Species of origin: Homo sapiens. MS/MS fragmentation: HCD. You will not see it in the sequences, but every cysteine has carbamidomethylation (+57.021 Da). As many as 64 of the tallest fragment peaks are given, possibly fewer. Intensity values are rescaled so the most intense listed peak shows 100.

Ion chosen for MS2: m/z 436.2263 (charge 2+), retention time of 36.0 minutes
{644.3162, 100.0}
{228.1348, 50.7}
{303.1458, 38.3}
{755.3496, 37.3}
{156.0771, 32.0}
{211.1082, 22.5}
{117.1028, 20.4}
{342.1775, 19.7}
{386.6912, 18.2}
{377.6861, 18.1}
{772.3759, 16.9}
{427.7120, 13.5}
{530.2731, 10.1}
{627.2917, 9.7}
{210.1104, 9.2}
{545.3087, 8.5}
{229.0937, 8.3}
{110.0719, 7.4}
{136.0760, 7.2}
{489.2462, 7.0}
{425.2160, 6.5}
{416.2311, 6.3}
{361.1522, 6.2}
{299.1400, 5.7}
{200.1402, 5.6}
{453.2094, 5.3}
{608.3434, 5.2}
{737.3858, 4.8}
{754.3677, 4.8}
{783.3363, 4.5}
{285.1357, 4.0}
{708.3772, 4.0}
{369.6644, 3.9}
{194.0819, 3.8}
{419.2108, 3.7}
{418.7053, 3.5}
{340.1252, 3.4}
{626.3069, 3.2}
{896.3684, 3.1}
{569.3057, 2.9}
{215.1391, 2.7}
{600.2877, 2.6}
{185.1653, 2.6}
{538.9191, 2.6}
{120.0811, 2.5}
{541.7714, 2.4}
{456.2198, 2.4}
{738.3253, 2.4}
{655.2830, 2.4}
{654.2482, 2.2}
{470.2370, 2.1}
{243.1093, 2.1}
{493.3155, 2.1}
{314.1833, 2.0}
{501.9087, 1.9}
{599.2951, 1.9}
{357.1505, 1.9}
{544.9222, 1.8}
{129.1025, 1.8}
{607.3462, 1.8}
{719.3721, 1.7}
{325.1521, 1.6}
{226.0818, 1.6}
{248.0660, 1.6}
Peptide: VQNNIFH (secure)
Mods: none | Chemical formula: C39H58N12O11 | Monoisotopic mass: 870.4348 Da | Error: +3.7 ppm | Explained intensity: 71% | Bond coverage: 6 of 6 | Protein: Transmembrane emp24 domain-containing protein 6 (TMED6, Q8WW62) | Residues: 169-175 | Observed mass: 870.438 Da | Stretches of unproven order: none
Fragment ions:
{644.3162, 100.0} y5
{228.1348, 50.7} b2
{303.1458, 38.3} y2
{755.3496, 37.3} y6-NH3
{156.0771, 32.0} y1
{211.1082, 22.5} b2-NH3
{117.1028, 20.4} ?
{342.1775, 19.7} b3
{386.6912, 18.2} y6++
{377.6861, 18.1} ?
{772.3759, 16.9} y6
{427.7120, 13.5} precursor-NH3++
{530.2731, 10.1} y4
{627.2917, 9.7} y5-NH3
{210.1104, 9.2} ?
{545.3087, 8.5} ?
{229.0937, 8.3} int NN
{110.0719, 7.4} imm H
{136.0760, 7.2} ?
{489.2462, 7.0} int NNIF
{425.2160, 6.5} ?
{416.2311, 6.3} y3
{361.1522, 6.2} ?
{299.1400, 5.7} ?
{200.1402, 5.6} a2
{453.2094, 5.3} ?
{608.3434, 5.2} ?
{737.3858, 4.8} ?
{754.3677, 4.8} ?
{783.3363, 4.5} ?
{285.1357, 4.0} y2-H2O
{708.3772, 4.0} ?
{369.6644, 3.9} ?
{194.0819, 3.8} ?
{419.2108, 3.7} ?
{418.7053, 3.5} ?
{340.1252, 3.4} ?
{626.3069, 3.2} ?
{896.3684, 3.1} ?
{569.3057, 2.9} b5
{215.1391, 2.7} ?
{600.2877, 2.6} ?
{185.1653, 2.6} ?
{538.9191, 2.6} ?
{120.0811, 2.5} imm F
{541.7714, 2.4} ?
{456.2198, 2.4} b4
{738.3253, 2.4} ?
{655.2830, 2.4} ?
{654.2482, 2.2} ?
{470.2370, 2.1} int QNNI
{243.1093, 2.1} int QN
{493.3155, 2.1} ?
{314.1833, 2.0} a3
{501.9087, 1.9} ?
{599.2951, 1.9} ?
{357.1505, 1.9} int QNN
{544.9222, 1.8} ?
{129.1025, 1.8} ?
{607.3462, 1.8} ?
{719.3721, 1.7} ?
{325.1521, 1.6} b3-NH3
{226.0818, 1.6} ?
{248.0660, 1.6} ?